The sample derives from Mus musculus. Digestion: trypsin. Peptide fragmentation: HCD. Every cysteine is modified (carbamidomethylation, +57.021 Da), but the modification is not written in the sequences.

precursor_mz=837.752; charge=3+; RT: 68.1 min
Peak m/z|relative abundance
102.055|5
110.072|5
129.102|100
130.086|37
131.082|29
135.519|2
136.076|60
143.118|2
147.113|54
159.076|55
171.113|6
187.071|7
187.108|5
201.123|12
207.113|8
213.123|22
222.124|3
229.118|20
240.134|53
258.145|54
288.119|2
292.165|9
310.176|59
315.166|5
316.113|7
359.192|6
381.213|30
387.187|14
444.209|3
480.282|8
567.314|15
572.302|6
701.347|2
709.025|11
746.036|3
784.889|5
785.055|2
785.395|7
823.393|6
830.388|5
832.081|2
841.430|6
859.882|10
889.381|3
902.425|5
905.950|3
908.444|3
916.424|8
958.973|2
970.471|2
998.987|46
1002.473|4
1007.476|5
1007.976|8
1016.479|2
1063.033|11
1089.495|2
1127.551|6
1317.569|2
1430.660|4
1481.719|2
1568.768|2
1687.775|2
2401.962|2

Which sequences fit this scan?
- SAVEKGEELSCEERNLLSVAYK, 99%

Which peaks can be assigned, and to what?
129.102 [y1-H2O] | 136.076 [imm(Y)] | 310.176 [y2] | 159.076 [b2] | 147.113 [y1] | 258.145 [b3] | 240.134 [b3-H2O] | 998.987 [y17^2] | 130.086 [y1-NH3] | 381.213 [y3] | 131.082 [a2] | 229.118 [int(VE)] | 567.314 [y5] | 387.187 [b4] | 201.123 [int(LS)] | 1063.033 [y18^2] | 859.882 [b15^2] | 292.165 [y2-H2O] | 916.424 [b16^2] | 480.282 [y4] | 1007.976 [b18-NH3^2] | 785.395 [y13^2+i] | 187.071 [int(GE)] | 316.113 [int(GEE)] | 359.192 [a4] | 841.430 [y14^2] | 1127.551 [y19^2] | 171.113 [int(AV)] | 572.302 [b6] | 830.388 [b8] | 1007.476 [b18-H2O^2] | 102.055 [imm(E)] | 187.108 [int(SV)] | 315.166 [int(EKG)] | 784.889 [y13^2] | 444.209 [int(EKGE)] | 905.950 [y15^2] | 1016.479 [b18^2] | 701.347 [b7] | 970.471 [y16^2] | 143.118 [int(AV-CO)] | 832.081 [parent-NH3^3] | 1568.768 [y13] | 785.055 [y20^3]